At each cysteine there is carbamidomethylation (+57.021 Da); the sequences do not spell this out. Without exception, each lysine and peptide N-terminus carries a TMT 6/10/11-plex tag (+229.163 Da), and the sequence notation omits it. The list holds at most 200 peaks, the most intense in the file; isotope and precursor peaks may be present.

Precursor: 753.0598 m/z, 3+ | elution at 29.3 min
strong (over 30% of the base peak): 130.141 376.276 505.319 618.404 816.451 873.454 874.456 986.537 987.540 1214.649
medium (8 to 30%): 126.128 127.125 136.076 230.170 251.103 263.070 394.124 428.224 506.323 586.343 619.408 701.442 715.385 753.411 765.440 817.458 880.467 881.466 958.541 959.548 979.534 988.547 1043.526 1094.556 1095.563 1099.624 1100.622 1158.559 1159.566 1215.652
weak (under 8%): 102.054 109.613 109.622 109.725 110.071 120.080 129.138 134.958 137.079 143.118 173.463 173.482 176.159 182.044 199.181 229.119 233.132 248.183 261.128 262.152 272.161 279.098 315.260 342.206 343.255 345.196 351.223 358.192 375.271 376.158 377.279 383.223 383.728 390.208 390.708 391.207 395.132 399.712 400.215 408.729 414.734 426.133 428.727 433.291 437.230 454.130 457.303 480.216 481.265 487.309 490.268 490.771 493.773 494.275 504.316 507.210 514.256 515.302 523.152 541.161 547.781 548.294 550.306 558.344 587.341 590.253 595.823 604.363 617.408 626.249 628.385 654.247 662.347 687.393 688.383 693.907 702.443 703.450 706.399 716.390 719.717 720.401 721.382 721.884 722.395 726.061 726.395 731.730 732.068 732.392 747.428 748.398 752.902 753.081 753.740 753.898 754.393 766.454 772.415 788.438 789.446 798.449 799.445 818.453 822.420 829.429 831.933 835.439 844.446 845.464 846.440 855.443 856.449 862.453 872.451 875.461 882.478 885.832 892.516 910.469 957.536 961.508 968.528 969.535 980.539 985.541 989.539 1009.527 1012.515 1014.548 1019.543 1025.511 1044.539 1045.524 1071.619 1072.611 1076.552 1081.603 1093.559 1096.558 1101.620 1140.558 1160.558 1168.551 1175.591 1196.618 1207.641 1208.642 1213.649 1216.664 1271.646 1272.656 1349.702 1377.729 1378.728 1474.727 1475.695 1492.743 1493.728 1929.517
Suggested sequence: LNEETGLIDYDM[+15.9949]LEK (0.98)
Modifications: oxidation on M12
Chemical formula: C93[13C]8H163N19[15N]2O34S
Precursor mass error: -1.1 ppm
Share of listed intensity explained: 77%
Cleavages seen: 14 of 14
Source protein: Serine hydroxymethyltransferase (shmt, Q8W4V3)
Position in protein: 209-223
Taxon: Chlamydomonas reinhardtii
Order taken from the database: none
Fragment annotation: 102.054 (imm(E)), 126.128 (reporter), 127.125 (reporter), 129.138 (reporter), 130.141 (reporter), 136.076 (imm(Y)), 137.079 (imm(Y) iso1), 229.119 (int(ID)), 230.170 (whole tag), 233.132 (int(M[+15.9949]L-CO)), 251.103 (int(DY-CO)), 261.128 (int(M[+15.9949]L)), 263.070 (int(DM[+15.9949])), 272.161 (int(TGL)), 279.098 (int(DY)), 315.260 (a1+), 342.206 (int(LID)), 343.255 (b1+), 351.223 (y4-CH4SO++), 376.276 (y1+), 377.279 (y1+ iso1), 383.223 (y4++), 383.728 (y4++ iso1), 394.124 (int(DYD)), 395.132 (int(DYD) iso1), 426.133 (int(YDM[+15.9949])), 457.303 (b2+), 487.309 (y2-H2O+), 505.319 (y2+), 506.323 (y2+ iso1), 507.210 (int(IDYD)), 541.161 (int(DYDM[+15.9949])), 558.344 (a3+), 586.343 (b3+), 587.341 (b3+ iso1), 618.404 (y3+), 619.408 (y3+ iso1), 687.393 (a4+), 701.442 (y4-CH4SO+), 702.443 (y4-CH4SO+ iso1), 703.450 (y4-CH4SO+ iso2), 715.385 (b4+), 716.390 (b4+ iso1), 721.382 (y10++), 731.730 (p-CH4SO+++), 732.068 (p-CH4SO+++ iso1), 747.428 (y4-H2O+), 765.440 (y4+), 845.464 (a6+), 855.443 (b6-H2O+), 856.449 (b6-H2O+ iso1), 862.453 (y5-H2O+), 873.454 (b6+), 874.456 (b6+ iso1), 875.461 (b6+ iso2), 880.467 (y5+), 881.466 (y5+ iso1), 958.541 (a7+), 959.548 (a7+ iso1), 968.528 (b7-H2O+), 969.535 (b7-H2O+ iso1), 979.534 (y6-CH4SO+), 980.539 (y6-CH4SO+ iso1), 986.537 (b7+), 987.540 (b7+ iso1), 988.547 (b7+ iso2), 1043.526 (y6+), 1081.603 (b8-H2O+), 1094.556 (y7-CH4SO+), 1095.563 (y7-CH4SO+ iso1), 1096.558 (y7-CH4SO+ iso2), 1099.624 (b8+), 1100.622 (b8+ iso1), 1101.620 (b8+ iso2), 1140.558 (y7-H2O+), 1158.559 (y7+), 1159.566 (y7+ iso1), 1207.641 (y8-CH4SO+), 1208.642 (y8-CH4SO+ iso1), 1214.649 (b9+), 1215.652 (b9+ iso1), 1216.664 (b9+ iso2), 1271.646 (y8+), 1272.656 (y8+ iso1), 1474.727 (b11-H2O+), 1492.743 (b11+)

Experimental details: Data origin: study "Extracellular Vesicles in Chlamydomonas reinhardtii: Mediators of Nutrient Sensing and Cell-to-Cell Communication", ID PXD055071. Biological source: Chlamydomonas reinhardtii. Digestion enzyme: trypsin. Fragmentation by HCD; spectra measured on Orbitrap Fusion.